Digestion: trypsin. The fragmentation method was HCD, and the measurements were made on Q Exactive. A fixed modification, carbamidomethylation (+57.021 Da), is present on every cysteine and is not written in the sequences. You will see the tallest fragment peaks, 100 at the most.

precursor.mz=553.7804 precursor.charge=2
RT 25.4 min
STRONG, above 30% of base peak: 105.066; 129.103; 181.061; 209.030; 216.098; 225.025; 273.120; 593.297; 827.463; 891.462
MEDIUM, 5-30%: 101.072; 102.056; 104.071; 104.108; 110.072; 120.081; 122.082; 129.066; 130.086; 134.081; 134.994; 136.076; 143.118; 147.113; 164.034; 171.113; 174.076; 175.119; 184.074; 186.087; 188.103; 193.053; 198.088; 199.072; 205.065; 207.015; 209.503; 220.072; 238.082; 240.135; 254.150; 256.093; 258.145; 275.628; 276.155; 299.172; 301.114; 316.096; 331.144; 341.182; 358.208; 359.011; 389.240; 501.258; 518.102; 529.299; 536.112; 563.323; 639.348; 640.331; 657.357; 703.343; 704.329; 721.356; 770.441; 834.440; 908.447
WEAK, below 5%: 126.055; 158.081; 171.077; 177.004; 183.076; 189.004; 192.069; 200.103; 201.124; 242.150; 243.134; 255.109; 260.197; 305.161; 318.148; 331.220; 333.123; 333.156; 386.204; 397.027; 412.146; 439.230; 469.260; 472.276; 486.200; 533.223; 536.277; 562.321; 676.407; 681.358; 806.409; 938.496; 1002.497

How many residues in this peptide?
Residues: 10.

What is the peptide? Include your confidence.
SQGLQGM[+15.9949]LEK (prob. 99%)

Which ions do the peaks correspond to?
101.07 [imm Q]; 102.06 [imm E]; 129.10 [y1-H2O]; 130.09 [y1-NH3]; 147.11 [y1]; 188.10 [a2]; 198.09 [b2-H2O]; 199.07 [b2-NH3]; 216.10 [b2]; 255.11 [b3-H2O]; 256.09 [b3-NH3]; 258.15 [y2-H2O]; 273.12 [b3]; 276.16 [y2]; 299.17 [internal-QGL]; 318.15 [internal-GM[+15.9949]L]; 333.12 [internal-QGM[+15.9949]]; 358.21 [a4]; 386.20 [b4]; 389.24 [y3]; 472.28 [y4-CH4SO]; 501.26 [y9-H2O^2+]; 529.30 [y5-CH4SO]; 536.28 [y4]; 593.30 [y5]; 657.36 [y6-CH4SO]; 703.34 [y6-H2O]; 704.33 [y6-NH3]; 721.36 [y6]; 770.44 [y7-CH4SO]; 827.46 [y8-CH4SO]; 834.44 [y7]; 891.46 [y8]; 1002.50 [y9-NH3]